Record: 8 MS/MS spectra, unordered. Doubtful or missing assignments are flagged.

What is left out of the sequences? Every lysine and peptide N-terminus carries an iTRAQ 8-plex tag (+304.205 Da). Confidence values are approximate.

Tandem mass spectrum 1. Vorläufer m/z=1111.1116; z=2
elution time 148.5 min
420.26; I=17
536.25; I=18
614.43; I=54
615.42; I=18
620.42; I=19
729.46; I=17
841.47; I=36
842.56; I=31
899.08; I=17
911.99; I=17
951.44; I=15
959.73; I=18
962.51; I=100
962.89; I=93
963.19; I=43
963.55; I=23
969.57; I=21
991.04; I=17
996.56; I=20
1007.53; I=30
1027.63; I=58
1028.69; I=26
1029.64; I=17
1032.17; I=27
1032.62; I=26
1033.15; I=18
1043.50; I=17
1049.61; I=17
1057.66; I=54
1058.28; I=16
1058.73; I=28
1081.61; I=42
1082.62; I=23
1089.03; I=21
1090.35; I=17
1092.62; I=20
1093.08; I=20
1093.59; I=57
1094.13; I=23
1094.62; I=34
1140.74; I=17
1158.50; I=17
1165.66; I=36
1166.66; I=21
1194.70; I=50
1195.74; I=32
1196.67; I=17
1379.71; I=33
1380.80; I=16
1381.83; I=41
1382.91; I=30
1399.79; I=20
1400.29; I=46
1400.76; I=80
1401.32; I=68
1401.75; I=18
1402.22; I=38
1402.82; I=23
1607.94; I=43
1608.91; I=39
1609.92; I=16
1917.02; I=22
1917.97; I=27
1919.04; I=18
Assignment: DSIFSNLIGQLDYK
ID confidence: 0.99
Other possibilities: n/a
Precursor mass error: -7.4 ppm
Matched intensity: 28%
Bonds covered: 7 of 13
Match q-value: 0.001
Order taken from the database: S2-I3, F4-L7, G9-Q10, Y13-K14
Explained peaks:
420.26; I=17 b1
536.25; I=18 n/a
614.43; I=54 y2
615.42; I=18 y2 M+1
620.42; I=19 b3
729.46; I=17 y3
841.47; I=36 n/a
842.56; I=31 y4
899.08; I=17 n/a
911.99; I=17 n/a
951.44; I=15 b6-NH3
959.73; I=18 n/a
962.51; I=100 n/a
962.89; I=93 n/a
963.19; I=43 n/a
963.55; I=23 n/a
969.57; I=21 n/a
991.04; I=17 n/a
996.56; I=20 n/a
1007.53; I=30 n/a
1027.63; I=58 y6
1028.69; I=26 y6 M+1
1029.64; I=17 n/a
1032.17; I=27 n/a
1032.62; I=26 n/a
1033.15; I=18 n/a
1043.50; I=17 n/a
1049.61; I=17 n/a
1057.66; I=54 n/a
1058.28; I=16 n/a
1058.73; I=28 n/a
1081.61; I=42 b7
1082.62; I=23 b7 M+1
1089.03; I=21 n/a
1090.35; I=17 n/a
1092.62; I=20 n/a
1093.08; I=20 n/a
1093.59; I=57 n/a
1094.13; I=23 n/a
1094.62; I=34 n/a
1140.74; I=17 y7
1158.50; I=17 n/a
1165.66; I=36 n/a
1166.66; I=21 n/a
1194.70; I=50 b8
1195.74; I=32 b8 M+1
1196.67; I=17 n/a
1379.71; I=33 b10
1380.80; I=16 b10 M+1
1381.83; I=41 n/a
1382.91; I=30 n/a
1399.79; I=20 n/a
1400.29; I=46 n/a
1400.76; I=80 n/a
1401.32; I=68 n/a
1401.75; I=18 n/a
1402.22; I=38 n/a
1402.82; I=23 n/a
1607.94; I=43 b12
1608.91; I=39 b12 M+1
1609.92; I=16 n/a
1917.02; I=22 n/a
1917.97; I=27 n/a
1919.04; I=18 n/a

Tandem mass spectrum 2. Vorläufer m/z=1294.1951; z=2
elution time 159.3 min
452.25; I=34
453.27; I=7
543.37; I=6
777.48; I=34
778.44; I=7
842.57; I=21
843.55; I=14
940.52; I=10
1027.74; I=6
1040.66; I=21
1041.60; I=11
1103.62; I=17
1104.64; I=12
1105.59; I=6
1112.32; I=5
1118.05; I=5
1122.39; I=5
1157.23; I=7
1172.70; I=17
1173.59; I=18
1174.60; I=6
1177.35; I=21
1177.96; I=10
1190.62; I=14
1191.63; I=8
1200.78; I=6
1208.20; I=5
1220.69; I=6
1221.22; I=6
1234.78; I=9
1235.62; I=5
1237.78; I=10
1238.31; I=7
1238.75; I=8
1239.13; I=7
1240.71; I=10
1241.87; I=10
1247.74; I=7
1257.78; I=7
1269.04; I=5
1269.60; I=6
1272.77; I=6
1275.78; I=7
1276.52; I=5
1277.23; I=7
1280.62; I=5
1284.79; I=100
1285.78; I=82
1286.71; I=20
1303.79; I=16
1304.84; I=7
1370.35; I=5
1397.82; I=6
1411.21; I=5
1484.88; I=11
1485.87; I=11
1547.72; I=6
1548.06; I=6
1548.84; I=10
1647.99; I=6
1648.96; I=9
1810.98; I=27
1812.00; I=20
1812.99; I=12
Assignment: FPLDYYSIPFPTPTTPLTGR
ID confidence: 0.90
Other possibilities: n/a
Precursor mass error: +3.1 ppm
Matched intensity: 57%
Bonds covered: 9 of 19
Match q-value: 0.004
Order taken from the database: P2-D4, P9-F10, P11-T12, P13-T15, P16-R20
Explained peaks:
452.25; I=34 b1
453.27; I=7 b1 M+1
543.37; I=6 y5
777.48; I=34 b4
778.44; I=7 b4 M+1
842.57; I=21 y8
843.55; I=14 y8 M+1
940.52; I=10 b5
1027.74; I=6 n/a
1040.66; I=21 y10
1041.60; I=11 y10 M+1
1103.62; I=17 b6
1104.64; I=12 b6 M+1
1105.59; I=6 n/a
1112.32; I=5 n/a
1118.05; I=5 n/a
1122.39; I=5 n/a
1157.23; I=7 n/a
1172.70; I=17 b7-H2O
1173.59; I=18 b7-NH3
1174.60; I=6 b7-NH3 M+1
1177.35; I=21 n/a
1177.96; I=10 n/a
1190.62; I=14 b7
1191.63; I=8 b7 M+1
1200.78; I=6 n/a
1208.20; I=5 n/a
1220.69; I=6 n/a
1221.22; I=6 n/a
1234.78; I=9 n/a
1235.62; I=5 n/a
1237.78; I=10 n/a
1238.31; I=7 n/a
1238.75; I=8 n/a
1239.13; I=7 n/a
1240.71; I=10 n/a
1241.87; I=10 n/a
1247.74; I=7 n/a
1257.78; I=7 n/a
1269.04; I=5 n/a
1269.60; I=6 n/a
1272.77; I=6 n/a
1275.78; I=7 a8
1276.52; I=5 n/a
1277.23; I=7 n/a
1280.62; I=5 n/a
1284.79; I=100 y12
1285.78; I=82 n/a
1286.71; I=20 n/a
1303.79; I=16 b8
1304.84; I=7 b8 M+1
1370.35; I=5 n/a
1397.82; I=6 y13
1411.21; I=5 n/a
1484.88; I=11 y14
1485.87; I=11 y14 M+1
1547.72; I=6 n/a
1548.06; I=6 b10
1548.84; I=10 n/a
1647.99; I=6 y15
1648.96; I=9 n/a
1810.98; I=27 y16
1812.00; I=20 y16 M+1
1812.99; I=12 n/a

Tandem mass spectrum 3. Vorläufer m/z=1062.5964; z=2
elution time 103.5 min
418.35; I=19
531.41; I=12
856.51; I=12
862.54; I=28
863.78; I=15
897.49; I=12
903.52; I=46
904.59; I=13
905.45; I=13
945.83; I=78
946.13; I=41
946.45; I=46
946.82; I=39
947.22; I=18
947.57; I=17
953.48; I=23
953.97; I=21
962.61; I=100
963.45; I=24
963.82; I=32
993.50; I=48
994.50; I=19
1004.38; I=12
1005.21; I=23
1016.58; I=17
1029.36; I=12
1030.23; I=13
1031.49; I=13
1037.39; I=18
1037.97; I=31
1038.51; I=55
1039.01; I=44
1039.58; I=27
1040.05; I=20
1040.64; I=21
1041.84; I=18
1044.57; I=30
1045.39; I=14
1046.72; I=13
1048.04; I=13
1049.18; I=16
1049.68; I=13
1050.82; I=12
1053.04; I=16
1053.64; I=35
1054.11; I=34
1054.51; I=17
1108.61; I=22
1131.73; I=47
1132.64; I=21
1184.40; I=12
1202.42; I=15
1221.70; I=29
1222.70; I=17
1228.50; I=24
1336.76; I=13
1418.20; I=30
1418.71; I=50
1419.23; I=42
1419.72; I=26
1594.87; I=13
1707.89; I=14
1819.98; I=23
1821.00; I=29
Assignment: LLGSLDIDHNQYK
ID confidence: 0.99
Other possibilities: n/a
Precursor mass error: -2.5 ppm
Matched intensity: 23%
Bonds covered: 7 of 12
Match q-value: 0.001
Order taken from the database: G3-L5, N10-K13
Explained peaks:
418.35; I=19 b1
531.41; I=12 b2
856.51; I=12 y4
862.54; I=28 n/a
863.78; I=15 n/a
897.49; I=12 n/a
903.52; I=46 b6
904.59; I=13 b6 M+1
905.45; I=13 n/a
945.83; I=78 n/a
946.13; I=41 n/a
946.45; I=46 n/a
946.82; I=39 n/a
947.22; I=18 n/a
947.57; I=17 n/a
953.48; I=23 n/a
953.97; I=21 n/a
962.61; I=100 n/a
963.45; I=24 n/a
963.82; I=32 n/a
993.50; I=48 y5
994.50; I=19 y5 M+1
1004.38; I=12 n/a
1005.21; I=23 n/a
1016.58; I=17 b7
1029.36; I=12 n/a
1030.23; I=13 n/a
1031.49; I=13 n/a
1037.39; I=18 n/a
1037.97; I=31 n/a
1038.51; I=55 n/a
1039.01; I=44 n/a
1039.58; I=27 n/a
1040.05; I=20 n/a
1040.64; I=21 n/a
1041.84; I=18 n/a
1044.57; I=30 n/a
1045.39; I=14 n/a
1046.72; I=13 n/a
1048.04; I=13 n/a
1049.18; I=16 n/a
1049.68; I=13 n/a
1050.82; I=12 n/a
1053.04; I=16 n/a
1053.64; I=35 parent-H2O(2+)
1054.11; I=34 n/a
1054.51; I=17 n/a
1108.61; I=22 y6
1131.73; I=47 b8
1132.64; I=21 b8 M+1
1184.40; I=12 n/a
1202.42; I=15 n/a
1221.70; I=29 y7
1222.70; I=17 y7 M+1
1228.50; I=24 n/a
1336.76; I=13 y8
1418.20; I=30 n/a
1418.71; I=50 n/a
1419.23; I=42 n/a
1419.72; I=26 n/a
1594.87; I=13 n/a
1707.89; I=14 n/a
1819.98; I=23 n/a
1821.00; I=29 n/a

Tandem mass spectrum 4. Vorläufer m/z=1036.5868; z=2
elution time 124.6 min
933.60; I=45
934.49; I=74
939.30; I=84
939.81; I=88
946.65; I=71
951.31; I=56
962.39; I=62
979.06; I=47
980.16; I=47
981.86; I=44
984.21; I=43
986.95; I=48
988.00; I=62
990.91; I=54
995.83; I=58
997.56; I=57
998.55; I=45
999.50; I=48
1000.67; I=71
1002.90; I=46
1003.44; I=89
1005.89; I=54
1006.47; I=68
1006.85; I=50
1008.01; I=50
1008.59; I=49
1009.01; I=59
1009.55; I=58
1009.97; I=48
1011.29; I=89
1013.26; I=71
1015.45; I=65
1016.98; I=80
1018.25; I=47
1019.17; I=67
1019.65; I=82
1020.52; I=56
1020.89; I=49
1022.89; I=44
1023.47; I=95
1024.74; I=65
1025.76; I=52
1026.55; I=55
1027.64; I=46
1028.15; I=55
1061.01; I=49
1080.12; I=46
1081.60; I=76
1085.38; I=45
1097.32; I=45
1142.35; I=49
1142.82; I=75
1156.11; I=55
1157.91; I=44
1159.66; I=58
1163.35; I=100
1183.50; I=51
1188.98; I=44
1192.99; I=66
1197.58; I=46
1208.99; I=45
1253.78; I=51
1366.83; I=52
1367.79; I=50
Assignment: VVTYGMANLLTGPK
ID confidence: 0.60
Other possibilities: none of these, probability 0.40
Explained peaks:
933.60; I=45 n/a
934.49; I=74 n/a
939.30; I=84 n/a
939.81; I=88 n/a
946.65; I=71 n/a
951.31; I=56 n/a
962.39; I=62 n/a
979.06; I=47 n/a
980.16; I=47 n/a
981.86; I=44 n/a
984.21; I=43 n/a
986.95; I=48 n/a
988.00; I=62 n/a
990.91; I=54 n/a
995.83; I=58 n/a
997.56; I=57 n/a
998.55; I=45 n/a
999.50; I=48 n/a
1000.67; I=71 n/a
1002.90; I=46 n/a
1003.44; I=89 n/a
1005.89; I=54 n/a
1006.47; I=68 n/a
1006.85; I=50 n/a
1008.01; I=50 n/a
1008.59; I=49 n/a
1009.01; I=59 n/a
1009.55; I=58 n/a
1009.97; I=48 n/a
1011.29; I=89 n/a
1013.26; I=71 n/a
1015.45; I=65 n/a
1016.98; I=80 n/a
1018.25; I=47 n/a
1019.17; I=67 n/a
1019.65; I=82 n/a
1020.52; I=56 n/a
1020.89; I=49 n/a
1022.89; I=44 n/a
1023.47; I=95 n/a
1024.74; I=65 n/a
1025.76; I=52 n/a
1026.55; I=55 b7
1027.64; I=46 n/a
1028.15; I=55 n/a
1061.01; I=49 n/a
1080.12; I=46 n/a
1081.60; I=76 n/a
1085.38; I=45 n/a
1097.32; I=45 n/a
1142.35; I=49 n/a
1142.82; I=75 n/a
1156.11; I=55 n/a
1157.91; I=44 n/a
1159.66; I=58 n/a
1163.35; I=100 n/a
1183.50; I=51 n/a
1188.98; I=44 n/a
1192.99; I=66 n/a
1197.58; I=46 n/a
1208.99; I=45 n/a
1253.78; I=51 b9
1366.83; I=52 b10
1367.79; I=50 b10 M+1

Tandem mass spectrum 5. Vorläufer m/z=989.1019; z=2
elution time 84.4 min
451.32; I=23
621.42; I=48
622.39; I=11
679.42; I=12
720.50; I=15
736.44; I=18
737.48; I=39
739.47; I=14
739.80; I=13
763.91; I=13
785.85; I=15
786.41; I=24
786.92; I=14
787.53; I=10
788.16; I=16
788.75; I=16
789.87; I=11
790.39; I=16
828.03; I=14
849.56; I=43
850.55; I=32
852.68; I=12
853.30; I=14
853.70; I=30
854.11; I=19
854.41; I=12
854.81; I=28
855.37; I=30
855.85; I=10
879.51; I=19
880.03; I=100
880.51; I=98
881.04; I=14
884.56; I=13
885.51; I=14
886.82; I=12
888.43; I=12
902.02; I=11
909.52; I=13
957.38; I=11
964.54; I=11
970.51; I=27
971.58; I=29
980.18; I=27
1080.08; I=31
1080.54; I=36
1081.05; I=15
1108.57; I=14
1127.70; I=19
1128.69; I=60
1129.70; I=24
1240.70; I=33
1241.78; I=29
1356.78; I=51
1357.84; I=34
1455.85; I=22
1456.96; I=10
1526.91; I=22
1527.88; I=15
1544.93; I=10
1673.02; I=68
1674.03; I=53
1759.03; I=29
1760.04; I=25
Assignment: KLYDIDVAK
ID confidence: 0.99
Other possibilities: n/a
Precursor mass error: -9.2 ppm
Matched intensity: 35%
Bonds covered: 8 of 8
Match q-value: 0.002
Order taken from the database: none
Explained peaks:
451.32; I=23 y1
621.42; I=48 y3
622.39; I=11 y3 M+1
679.42; I=12 n/a
720.50; I=15 n/a
736.44; I=18 y4
737.48; I=39 b1
739.47; I=14 n/a
739.80; I=13 n/a
763.91; I=13 b8(2+)
785.85; I=15 n/a
786.41; I=24 n/a
786.92; I=14 n/a
787.53; I=10 n/a
788.16; I=16 n/a
788.75; I=16 n/a
789.87; I=11 n/a
790.39; I=16 n/a
828.03; I=14 n/a
849.56; I=43 y5
850.55; I=32 n/a
852.68; I=12 n/a
853.30; I=14 n/a
853.70; I=30 n/a
854.11; I=19 n/a
854.41; I=12 n/a
854.81; I=28 n/a
855.37; I=30 n/a
855.85; I=10 n/a
879.51; I=19 n/a
880.03; I=100 n/a
880.51; I=98 n/a
881.04; I=14 n/a
884.56; I=13 n/a
885.51; I=14 n/a
886.82; I=12 n/a
888.43; I=12 n/a
902.02; I=11 n/a
909.52; I=13 n/a
957.38; I=11 n/a
964.54; I=11 y6
970.51; I=27 n/a
971.58; I=29 n/a
980.18; I=27 parent-H2O(2+)
1080.08; I=31 n/a
1080.54; I=36 n/a
1081.05; I=15 n/a
1108.57; I=14 n/a
1127.70; I=19 y7
1128.69; I=60 b4
1129.70; I=24 b4 M+1
1240.70; I=33 y8
1241.78; I=29 b5
1356.78; I=51 b6
1357.84; I=34 b6 M+1
1455.85; I=22 b7
1456.96; I=10 b7 M+1
1526.91; I=22 b8
1527.88; I=15 b8 M+1
1544.93; I=10 n/a
1673.02; I=68 n/a
1674.03; I=53 n/a
1759.03; I=29 n/a
1760.04; I=25 n/a

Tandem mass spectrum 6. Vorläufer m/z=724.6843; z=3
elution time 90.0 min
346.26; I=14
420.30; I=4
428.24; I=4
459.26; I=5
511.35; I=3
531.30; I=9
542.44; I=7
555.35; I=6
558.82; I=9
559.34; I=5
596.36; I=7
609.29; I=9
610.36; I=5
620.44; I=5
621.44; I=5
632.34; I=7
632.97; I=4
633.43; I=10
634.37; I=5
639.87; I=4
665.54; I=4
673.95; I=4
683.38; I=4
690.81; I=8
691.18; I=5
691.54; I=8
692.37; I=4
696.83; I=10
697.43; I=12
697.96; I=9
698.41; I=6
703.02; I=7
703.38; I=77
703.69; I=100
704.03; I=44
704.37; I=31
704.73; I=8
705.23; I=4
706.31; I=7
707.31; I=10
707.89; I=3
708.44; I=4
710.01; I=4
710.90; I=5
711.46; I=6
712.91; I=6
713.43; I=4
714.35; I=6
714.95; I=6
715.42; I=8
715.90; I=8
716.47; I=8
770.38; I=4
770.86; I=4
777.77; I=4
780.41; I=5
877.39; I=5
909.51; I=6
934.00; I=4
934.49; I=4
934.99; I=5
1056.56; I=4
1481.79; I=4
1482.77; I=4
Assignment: DRDPEAQFEM[Oxidation]PYVVR
ID confidence: 0.90
Other possibilities: n/a
Precursor mass error: -14.4 ppm
Matched intensity: 16%
Bonds covered: 7 of 14
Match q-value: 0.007
Order taken from the database: R2-D3, P4-E5, A6-Q7, P11-R15
Explained peaks:
346.26; I=14 b3(2+)
420.30; I=4 b1
428.24; I=4 n/a
459.26; I=5 b5(2+)
511.35; I=3 n/a
531.30; I=9 n/a
542.44; I=7 n/a
555.35; I=6 n/a
558.82; I=9 b7(2+)
559.34; I=5 n/a
596.36; I=7 n/a
609.29; I=9 n/a
610.36; I=5 n/a
620.44; I=5 n/a
621.44; I=5 n/a
632.34; I=7 b8(2+)
632.97; I=4 n/a
633.43; I=10 y5
634.37; I=5 y5 M+1
639.87; I=4 n/a
665.54; I=4 n/a
673.95; I=4 n/a
683.38; I=4 n/a
690.81; I=8 n/a
691.18; I=5 n/a
691.54; I=8 b3
692.37; I=4 b3 M+1
696.83; I=10 b9(2+)
697.43; I=12 n/a
697.96; I=9 n/a
698.41; I=6 n/a
703.02; I=7 n/a
703.38; I=77 n/a
703.69; I=100 n/a
704.03; I=44 n/a
704.37; I=31 n/a
704.73; I=8 n/a
705.23; I=4 n/a
706.31; I=7 n/a
707.31; I=10 n/a
707.89; I=3 n/a
708.44; I=4 n/a
710.01; I=4 n/a
710.90; I=5 n/a
711.46; I=6 n/a
712.91; I=6 n/a
713.43; I=4 n/a
714.35; I=6 n/a
714.95; I=6 n/a
715.42; I=8 n/a
715.90; I=8 n/a
716.47; I=8 n/a
770.38; I=4 n/a
770.86; I=4 n/a
777.77; I=4 n/a
780.41; I=5 y6
877.39; I=5 n/a
909.51; I=6 y7
934.00; I=4 n/a
934.49; I=4 n/a
934.99; I=5 n/a
1056.56; I=4 y8
1481.79; I=4 y12
1482.77; I=4 y12 M+1

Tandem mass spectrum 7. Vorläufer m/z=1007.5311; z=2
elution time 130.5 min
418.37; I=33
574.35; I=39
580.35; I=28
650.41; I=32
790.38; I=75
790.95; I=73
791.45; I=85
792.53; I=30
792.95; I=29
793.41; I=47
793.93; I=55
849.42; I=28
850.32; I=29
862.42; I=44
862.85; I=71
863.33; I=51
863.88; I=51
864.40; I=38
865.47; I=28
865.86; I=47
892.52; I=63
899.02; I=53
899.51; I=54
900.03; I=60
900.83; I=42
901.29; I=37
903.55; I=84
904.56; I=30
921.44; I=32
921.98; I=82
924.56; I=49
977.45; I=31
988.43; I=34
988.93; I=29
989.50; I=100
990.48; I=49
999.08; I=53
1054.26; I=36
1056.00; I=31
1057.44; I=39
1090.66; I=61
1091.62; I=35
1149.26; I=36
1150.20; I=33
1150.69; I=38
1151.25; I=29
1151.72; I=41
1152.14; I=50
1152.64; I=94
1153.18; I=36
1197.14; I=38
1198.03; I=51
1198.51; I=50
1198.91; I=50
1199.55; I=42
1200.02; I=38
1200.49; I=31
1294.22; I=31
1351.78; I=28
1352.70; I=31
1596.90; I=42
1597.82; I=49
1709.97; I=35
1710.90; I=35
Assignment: INMFNPTLEAQYIR
ID confidence: 0.90
Other possibilities: n/a
Precursor mass error: -9.1 ppm
Matched intensity: 14%
Bonds covered: 5 of 13
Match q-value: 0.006
Order taken from the database: N2-M3, F4-N5, P6-T7, L8-E9, A10-R14
Explained peaks:
418.37; I=33 b1
574.35; I=39 n/a
580.35; I=28 n/a
650.41; I=32 y5
790.38; I=75 n/a
790.95; I=73 n/a
791.45; I=85 n/a
792.53; I=30 n/a
792.95; I=29 n/a
793.41; I=47 n/a
793.93; I=55 n/a
849.42; I=28 n/a
850.32; I=29 n/a
862.42; I=44 n/a
862.85; I=71 n/a
863.33; I=51 n/a
863.88; I=51 n/a
864.40; I=38 n/a
865.47; I=28 n/a
865.86; I=47 n/a
892.52; I=63 y7
899.02; I=53 n/a
899.51; I=54 n/a
900.03; I=60 n/a
900.83; I=42 n/a
901.29; I=37 n/a
903.55; I=84 n/a
904.56; I=30 n/a
921.44; I=32 n/a
921.98; I=82 n/a
924.56; I=49 b5
977.45; I=31 n/a
988.43; I=34 n/a
988.93; I=29 n/a
989.50; I=100 n/a
990.48; I=49 n/a
999.08; I=53 n/a
1054.26; I=36 n/a
1056.00; I=31 n/a
1057.44; I=39 n/a
1090.66; I=61 y9
1091.62; I=35 y9 M+1
1149.26; I=36 n/a
1150.20; I=33 n/a
1150.69; I=38 n/a
1151.25; I=29 n/a
1151.72; I=41 n/a
1152.14; I=50 n/a
1152.64; I=94 n/a
1153.18; I=36 n/a
1197.14; I=38 n/a
1198.03; I=51 n/a
1198.51; I=50 n/a
1198.91; I=50 n/a
1199.55; I=42 n/a
1200.02; I=38 n/a
1200.49; I=31 n/a
1294.22; I=31 n/a
1351.78; I=28 y11
1352.70; I=31 n/a
1596.90; I=42 y13
1597.82; I=49 y13 M+1
1709.97; I=35 n/a
1710.90; I=35 n/a

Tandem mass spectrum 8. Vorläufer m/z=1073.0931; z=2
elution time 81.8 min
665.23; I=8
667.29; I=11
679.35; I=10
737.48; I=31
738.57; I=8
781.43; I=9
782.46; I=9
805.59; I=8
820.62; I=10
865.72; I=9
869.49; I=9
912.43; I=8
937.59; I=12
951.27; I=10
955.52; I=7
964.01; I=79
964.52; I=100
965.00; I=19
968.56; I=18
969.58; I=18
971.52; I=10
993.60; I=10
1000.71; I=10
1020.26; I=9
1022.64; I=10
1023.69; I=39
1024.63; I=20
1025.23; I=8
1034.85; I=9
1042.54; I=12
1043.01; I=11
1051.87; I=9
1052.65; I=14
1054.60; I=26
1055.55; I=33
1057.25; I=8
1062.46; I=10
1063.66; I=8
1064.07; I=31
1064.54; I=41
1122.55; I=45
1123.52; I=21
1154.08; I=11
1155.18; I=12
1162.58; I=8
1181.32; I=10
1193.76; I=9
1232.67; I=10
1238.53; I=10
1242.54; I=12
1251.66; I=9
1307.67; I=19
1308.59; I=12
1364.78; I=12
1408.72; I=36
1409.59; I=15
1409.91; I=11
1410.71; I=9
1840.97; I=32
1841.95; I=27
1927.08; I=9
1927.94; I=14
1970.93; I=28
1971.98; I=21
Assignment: KTGQPMINLYTDR
ID confidence: 0.99
Other possibilities: n/a
Precursor mass error: -7.3 ppm
Matched intensity: 34%
Bonds covered: 7 of 12
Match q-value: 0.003
Order taken from the database: G3-Q4, P5-M6, L9-D12
Explained peaks:
665.23; I=8 n/a
667.29; I=11 y5
679.35; I=10 n/a
737.48; I=31 b1
738.57; I=8 b1 M+1
781.43; I=9 y6
782.46; I=9 n/a
805.59; I=8 n/a
820.62; I=10 b2-H2O
865.72; I=9 n/a
869.49; I=9 n/a
912.43; I=8 n/a
937.59; I=12 n/a
951.27; I=10 n/a
955.52; I=7 n/a
964.01; I=79 n/a
964.52; I=100 n/a
965.00; I=19 n/a
968.56; I=18 n/a
969.58; I=18 n/a
971.52; I=10 n/a
993.60; I=10 n/a
1000.71; I=10 n/a
1020.26; I=9 n/a
1022.64; I=10 n/a
1023.69; I=39 b4
1024.63; I=20 b4 M+1
1025.23; I=8 n/a
1034.85; I=9 n/a
1042.54; I=12 n/a
1043.01; I=11 n/a
1051.87; I=9 n/a
1052.65; I=14 n/a
1054.60; I=26 n/a
1055.55; I=33 n/a
1057.25; I=8 n/a
1062.46; I=10 n/a
1063.66; I=8 n/a
1064.07; I=31 n/a
1064.54; I=41 parent-H2O(2+)
1122.55; I=45 y9
1123.52; I=21 y9 M+1
1154.08; I=11 n/a
1155.18; I=12 n/a
1162.58; I=8 n/a
1181.32; I=10 n/a
1193.76; I=9 n/a
1232.67; I=10 n/a
1238.53; I=10 n/a
1242.54; I=12 n/a
1251.66; I=9 b6
1307.67; I=19 y11
1308.59; I=12 y11 M+1
1364.78; I=12 b7
1408.72; I=36 y12
1409.59; I=15 y12 M+1
1409.91; I=11 n/a
1410.71; I=9 n/a
1840.97; I=32 n/a
1841.95; I=27 n/a
1927.08; I=9 n/a
1927.94; I=14 n/a
1970.93; I=28 b12
1971.98; I=21 b12 M+1

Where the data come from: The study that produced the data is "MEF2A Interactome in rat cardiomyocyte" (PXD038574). Material from Rattus norvegicus was analysed. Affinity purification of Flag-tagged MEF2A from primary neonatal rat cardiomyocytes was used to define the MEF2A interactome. Recorded for this sample: strain: Sprague Dawley; material: primary neonatal cardiomyocytes; treatment: anti-Flag immunoprecipitation; medium: DMEM/F12 with 10% fetal bovine serum; mixed conditions: 3 Flag-MEF2A transfected and 3 non-transfected control IPs. The sample was digested using trypsin. Instrument used: Orbitrap Fusion. Fragmentation used: CID. Fragments were measured at unit resolution, so match them within 0.5 m/z.